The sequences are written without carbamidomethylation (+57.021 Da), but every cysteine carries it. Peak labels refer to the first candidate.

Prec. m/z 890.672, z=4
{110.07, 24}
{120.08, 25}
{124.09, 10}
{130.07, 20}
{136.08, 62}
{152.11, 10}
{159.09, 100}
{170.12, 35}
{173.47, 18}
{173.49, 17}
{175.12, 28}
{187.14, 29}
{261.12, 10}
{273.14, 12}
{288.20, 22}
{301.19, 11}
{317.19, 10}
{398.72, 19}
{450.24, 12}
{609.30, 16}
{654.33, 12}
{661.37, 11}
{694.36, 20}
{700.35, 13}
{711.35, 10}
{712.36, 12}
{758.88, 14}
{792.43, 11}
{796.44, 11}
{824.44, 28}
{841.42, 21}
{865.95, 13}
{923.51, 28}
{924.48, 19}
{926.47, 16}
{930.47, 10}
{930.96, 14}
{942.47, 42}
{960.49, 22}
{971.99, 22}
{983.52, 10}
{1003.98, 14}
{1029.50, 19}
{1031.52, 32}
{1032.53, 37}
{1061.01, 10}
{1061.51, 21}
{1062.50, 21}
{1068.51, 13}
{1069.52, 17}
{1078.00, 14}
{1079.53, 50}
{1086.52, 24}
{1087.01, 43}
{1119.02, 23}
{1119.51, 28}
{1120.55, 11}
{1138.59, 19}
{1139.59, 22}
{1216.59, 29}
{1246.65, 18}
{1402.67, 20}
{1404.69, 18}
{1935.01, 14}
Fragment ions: 175.12: y1; 288.20: y2; 694.36: y5; 841.42: y6; 942.47: y7; 1079.53: y8; 1216.59: y9; 1402.67: y10; 1061.01: y15^2; 261.12: b2; 923.51: b8; 1138.59: b10; 1061.51: y8-H2O; 1062.50: y8-NH3; 654.33: b11-NH3^2; 711.35: b12-H2O^2; 110.07: Imm-H; 120.08: Imm-F; 136.08: Imm-Y; 159.09: Imm-W; 1139.59: b10 M+1
Rank 1: YPIEHGIITNWDDM(ox)EK(hib)IWHHTFYNELR
Match confidence: outside chance, 35%
Measured neutral mass: 3558.659 Da

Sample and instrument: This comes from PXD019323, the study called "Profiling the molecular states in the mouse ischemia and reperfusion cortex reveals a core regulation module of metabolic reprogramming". The sample was taken from Mus musculus. Peptides were produced with trypsin as the protease. Spectra were acquired by HCD fragmentation; the instrument was Q Exactive Plus.